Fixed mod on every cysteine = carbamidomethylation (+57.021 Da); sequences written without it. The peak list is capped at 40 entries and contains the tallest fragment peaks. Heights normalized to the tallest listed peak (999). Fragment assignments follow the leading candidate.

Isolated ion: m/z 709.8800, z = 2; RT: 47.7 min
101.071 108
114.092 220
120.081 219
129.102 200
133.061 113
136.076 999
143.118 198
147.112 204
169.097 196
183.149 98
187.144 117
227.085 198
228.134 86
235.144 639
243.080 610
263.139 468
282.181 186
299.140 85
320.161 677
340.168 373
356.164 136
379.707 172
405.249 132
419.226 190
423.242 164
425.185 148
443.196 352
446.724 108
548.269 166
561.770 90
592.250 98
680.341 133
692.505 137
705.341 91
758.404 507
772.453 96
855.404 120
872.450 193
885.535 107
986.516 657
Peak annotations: 147.112 = y1; 592.250 = y5; 705.341 = y6; 986.516 = y9; 263.139 = b2; 320.161 = b3; 129.102 = y1-H2O; 235.144 = a2; 169.097 = int(PA); 282.181 = int(IPA); 136.076 = immonium Y
Best match: YVGIPAILTDDNK - very high
Formula: C64H103N15O21; Mass error: +0.1 ppm; Share of listed intensity explained: 45%; Cleavages seen: 6 of 12; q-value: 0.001; Measured neutral mass: 1417.745 Da; Order not shown by the fragments: Y1-V2, P5-I7, T9-N12

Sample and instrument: Digest: trypsin. Peptides were fragmented with HCD and the spectra were recorded on Q Exactive HF.